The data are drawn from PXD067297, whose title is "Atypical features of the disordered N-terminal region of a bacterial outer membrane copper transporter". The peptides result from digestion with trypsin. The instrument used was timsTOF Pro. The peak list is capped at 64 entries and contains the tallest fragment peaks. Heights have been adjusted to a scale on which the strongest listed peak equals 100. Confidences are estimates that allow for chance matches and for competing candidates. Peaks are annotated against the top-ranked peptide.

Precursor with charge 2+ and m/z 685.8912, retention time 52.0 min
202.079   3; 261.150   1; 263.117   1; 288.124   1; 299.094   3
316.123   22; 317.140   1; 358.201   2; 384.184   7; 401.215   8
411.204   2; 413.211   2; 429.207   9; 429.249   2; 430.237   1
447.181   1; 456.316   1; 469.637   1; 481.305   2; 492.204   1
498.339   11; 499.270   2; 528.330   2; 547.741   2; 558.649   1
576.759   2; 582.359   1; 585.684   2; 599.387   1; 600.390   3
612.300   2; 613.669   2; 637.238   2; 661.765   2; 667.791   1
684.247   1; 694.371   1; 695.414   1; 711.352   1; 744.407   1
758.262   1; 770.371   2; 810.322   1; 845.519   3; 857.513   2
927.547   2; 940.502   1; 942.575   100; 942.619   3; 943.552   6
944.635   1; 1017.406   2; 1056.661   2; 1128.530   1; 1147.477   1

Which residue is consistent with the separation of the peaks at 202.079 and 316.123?
It works out to 114.044, which fits asparagine (N) (residue mass 114.043).

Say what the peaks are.
y4 498.339 | y5 599.387 | y7 845.519 | y8 942.575 | y9^2+ 528.330 | b2 202.079 | b3 316.123 | b4 429.207 | y4-17 481.305 | y5-17 582.359 | b3-17 299.094 | b4-18 411.204 | a3 288.124 | a4 401.215

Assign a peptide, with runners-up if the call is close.
SNNIPFVTPLLR
Confidence: high, 99%